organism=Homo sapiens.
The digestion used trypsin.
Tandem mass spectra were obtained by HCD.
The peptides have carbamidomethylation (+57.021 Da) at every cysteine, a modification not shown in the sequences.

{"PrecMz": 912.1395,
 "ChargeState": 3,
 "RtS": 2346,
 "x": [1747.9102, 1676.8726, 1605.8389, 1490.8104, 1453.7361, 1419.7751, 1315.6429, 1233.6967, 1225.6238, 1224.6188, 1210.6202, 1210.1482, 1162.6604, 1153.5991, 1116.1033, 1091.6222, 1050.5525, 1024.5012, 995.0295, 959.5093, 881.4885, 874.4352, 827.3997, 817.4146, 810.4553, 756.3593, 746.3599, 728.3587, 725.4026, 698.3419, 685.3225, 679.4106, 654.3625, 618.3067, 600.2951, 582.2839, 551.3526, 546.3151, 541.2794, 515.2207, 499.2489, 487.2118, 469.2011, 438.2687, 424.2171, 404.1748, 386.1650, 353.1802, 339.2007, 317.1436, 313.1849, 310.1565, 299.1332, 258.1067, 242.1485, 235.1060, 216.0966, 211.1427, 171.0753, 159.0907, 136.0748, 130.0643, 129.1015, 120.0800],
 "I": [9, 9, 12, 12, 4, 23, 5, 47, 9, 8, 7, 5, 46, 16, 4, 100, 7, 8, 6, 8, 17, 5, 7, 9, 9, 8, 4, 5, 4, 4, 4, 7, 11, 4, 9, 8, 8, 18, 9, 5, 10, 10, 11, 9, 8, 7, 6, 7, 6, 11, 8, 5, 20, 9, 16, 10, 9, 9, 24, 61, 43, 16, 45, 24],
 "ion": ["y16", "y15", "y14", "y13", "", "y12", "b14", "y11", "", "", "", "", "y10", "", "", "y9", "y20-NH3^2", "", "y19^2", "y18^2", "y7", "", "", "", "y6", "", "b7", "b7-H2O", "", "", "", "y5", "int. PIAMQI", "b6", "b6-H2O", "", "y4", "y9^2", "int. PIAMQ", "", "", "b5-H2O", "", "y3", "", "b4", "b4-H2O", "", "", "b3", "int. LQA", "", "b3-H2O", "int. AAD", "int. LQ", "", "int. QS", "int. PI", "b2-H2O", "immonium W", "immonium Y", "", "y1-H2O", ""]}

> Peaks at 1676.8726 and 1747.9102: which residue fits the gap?
Observed 71.0376, residue mass 71.0371, matched to alanine (A).

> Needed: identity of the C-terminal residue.
K (lysine).

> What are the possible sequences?
STQSTLQAGLAADAWAAPIAMQIYKK (99%)